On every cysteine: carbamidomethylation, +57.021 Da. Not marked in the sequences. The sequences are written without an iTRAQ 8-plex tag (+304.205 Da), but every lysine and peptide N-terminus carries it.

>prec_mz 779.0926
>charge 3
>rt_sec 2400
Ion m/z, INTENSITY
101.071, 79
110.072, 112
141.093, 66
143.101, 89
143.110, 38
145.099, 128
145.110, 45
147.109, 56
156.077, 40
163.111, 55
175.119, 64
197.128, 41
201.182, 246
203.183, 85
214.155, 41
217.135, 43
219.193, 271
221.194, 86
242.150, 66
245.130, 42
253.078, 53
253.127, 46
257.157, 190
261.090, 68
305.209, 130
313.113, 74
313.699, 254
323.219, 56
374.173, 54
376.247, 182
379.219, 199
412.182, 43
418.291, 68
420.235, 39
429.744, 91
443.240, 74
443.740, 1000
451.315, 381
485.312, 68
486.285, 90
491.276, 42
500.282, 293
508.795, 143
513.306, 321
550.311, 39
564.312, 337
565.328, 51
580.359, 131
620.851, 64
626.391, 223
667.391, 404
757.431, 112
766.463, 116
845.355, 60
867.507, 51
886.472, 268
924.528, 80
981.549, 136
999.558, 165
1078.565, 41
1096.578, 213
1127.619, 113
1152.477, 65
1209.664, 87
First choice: AHIMEIQLNGGTVSEK
Probability correct: 90%
Other possibilities: nothing close
Precursor mass error: -11.4 ppm
Matched intensity: 69%
From protein: Ribosomal protein L3 (C7M84_022333, A0A3R7PW55)
Location: 178-193
Taxon: Penaeus vannamei
Order not fixed by the main ion series: none
Ions assigned: 443.74 [b5++], 667.39 [y3], 451.32 [y1], 564.31 [b7++], 513.31 [b2], 500.28 [b6++], 886.47 [b5], 313.70 [b3++], 626.39 [b3], 379.22 [b4++], 257.16 [b2++], 376.25 [b1], 999.56 [b6], 981.55 [y7], 580.36 [y2], 305.21 [whole tag], 766.46 [y4], 1127.62 [b7], 110.07 [imm(H)], 757.43 [b4], 924.53 [y6], 101.07 [imm(Q)], 485.31 [a2], 261.09 [int(ME)], 242.15 [int(IQ)], 620.85 [b8++], 374.17 [int(IME)], 867.51 [y5], 217.14 [int(IM-CO)], 245.13 [int(IM)], 491.28 [y7++], 1078.57 [y8-NH3], 214.16 [int(IQ-CO)]

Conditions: The sample material stems from Penaeus vannamei. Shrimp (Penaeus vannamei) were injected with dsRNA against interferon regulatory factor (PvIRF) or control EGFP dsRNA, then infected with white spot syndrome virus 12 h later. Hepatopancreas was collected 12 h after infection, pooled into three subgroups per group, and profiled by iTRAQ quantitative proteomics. Recorded for this sample: material: hepatopancreas; treatment: white spot syndrome virus infection; time: 12 h post infection. The proteins underwent trypsin digestion. The experiment used Q Exactive HF as its mass spectrometer.